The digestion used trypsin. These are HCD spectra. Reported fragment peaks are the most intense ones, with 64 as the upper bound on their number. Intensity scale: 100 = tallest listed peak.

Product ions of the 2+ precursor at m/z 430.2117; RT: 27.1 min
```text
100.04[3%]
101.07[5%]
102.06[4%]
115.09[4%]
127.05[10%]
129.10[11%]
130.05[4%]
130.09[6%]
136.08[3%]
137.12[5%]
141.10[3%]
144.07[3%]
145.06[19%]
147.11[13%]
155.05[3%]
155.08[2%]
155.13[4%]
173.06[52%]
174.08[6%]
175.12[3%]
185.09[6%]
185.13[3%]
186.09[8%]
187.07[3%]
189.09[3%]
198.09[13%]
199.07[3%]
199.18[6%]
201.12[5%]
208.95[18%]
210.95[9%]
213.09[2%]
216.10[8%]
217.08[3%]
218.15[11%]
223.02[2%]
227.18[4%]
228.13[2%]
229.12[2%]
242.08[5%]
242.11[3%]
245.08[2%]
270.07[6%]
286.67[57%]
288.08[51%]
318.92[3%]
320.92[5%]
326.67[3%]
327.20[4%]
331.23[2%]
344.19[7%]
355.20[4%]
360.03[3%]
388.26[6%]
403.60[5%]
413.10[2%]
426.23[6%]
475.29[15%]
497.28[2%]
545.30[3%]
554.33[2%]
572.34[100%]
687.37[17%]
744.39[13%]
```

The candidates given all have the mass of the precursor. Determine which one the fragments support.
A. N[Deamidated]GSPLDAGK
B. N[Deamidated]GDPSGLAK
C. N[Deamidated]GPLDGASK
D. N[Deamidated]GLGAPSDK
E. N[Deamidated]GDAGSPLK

N[Deamidated]GDPSGLAK (B). Per candidate, the matched b and y ions number 5 for A, 12 for B, 5 for C, 5 for D and 8 for E.

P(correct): 0.99
Fragment matches: 147.11 [y(1)], 218.15 [y(2)], 331.23 [y(3)], 388.26 [y(4)], 475.29 [y(5)], 572.34 [y(6)], 286.67 [y(6)++], 687.37 [y(7)], 344.19 [y(7)++], 744.39 [y(8)], 173.06 [b(2)], 288.08 [b(3)], 129.10 [y(1)-H2O], 130.09 [y(1)-NH3], 201.12 [y(2)-NH3], 554.33 [y(6)-H2O], 155.05 [b(2)-H2O], 270.07 [b(3)-H2O], 145.06 [a(2)], 185.09 [int(PS)], 185.13 [int(LA)], 213.09 [int(DP)], 242.11 [int(PSG)], 355.20 [int(PSGL)], 426.23 [int(PSGLA)]